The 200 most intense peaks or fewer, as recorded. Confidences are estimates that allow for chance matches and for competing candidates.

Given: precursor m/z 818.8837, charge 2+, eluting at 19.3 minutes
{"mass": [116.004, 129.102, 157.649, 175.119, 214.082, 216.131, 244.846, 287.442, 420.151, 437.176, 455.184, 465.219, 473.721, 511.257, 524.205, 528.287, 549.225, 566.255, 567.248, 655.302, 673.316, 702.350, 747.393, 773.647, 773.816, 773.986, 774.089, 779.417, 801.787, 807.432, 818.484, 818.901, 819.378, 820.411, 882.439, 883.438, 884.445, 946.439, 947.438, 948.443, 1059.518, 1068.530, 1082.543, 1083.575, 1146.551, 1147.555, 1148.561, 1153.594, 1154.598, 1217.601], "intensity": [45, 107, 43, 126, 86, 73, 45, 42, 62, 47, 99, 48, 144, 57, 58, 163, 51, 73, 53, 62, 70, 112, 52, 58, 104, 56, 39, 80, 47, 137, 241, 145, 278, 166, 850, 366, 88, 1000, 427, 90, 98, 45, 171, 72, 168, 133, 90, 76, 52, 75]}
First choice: GSSSTASLPM[Oxidation]SSPQQR
Est. probability: 90%
Modified residues: oxidation on M10 | Formula: C64H109N21O27S | Calculated monoisotopic mass: 1635.7522 Da | Error: +0.4 ppm | Intensity explained: 62% | Bond coverage: 7 of 15 | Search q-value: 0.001 | Observed mass: 1635.753 Da
Assigned peaks: y1 (175.119), b3-H2O (214.082), y8++ (473.721), y4-NH3 (511.257), y4 (528.287), b8-H2O (673.316), y6 (702.350), y8-CH4SO (882.439), y8-CH4SO isotope (883.438), y8-CH4SO 2nd isotope (884.445), y8 (946.439), y8 isotope (947.438), y8 2nd isotope (948.443), y9 (1059.518), y10 (1146.551), y10 isotope (1147.555), y10 2nd isotope (1148.561), y11-CH4SO (1153.594), y11-CH4SO isotope (1154.598), y11 (1217.601)

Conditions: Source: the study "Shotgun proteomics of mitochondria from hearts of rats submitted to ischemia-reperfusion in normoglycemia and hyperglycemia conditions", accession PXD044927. The sample was sourced from Rattus norvegicus. Sample details: material: cardiac mitochondria; treatment: ex vivo ischemia-reperfusion; medium: hyperglycemic Krebs-Henseleit buffer. Proteolytic enzyme: trypsin. Data acquired on Q Exactive HF.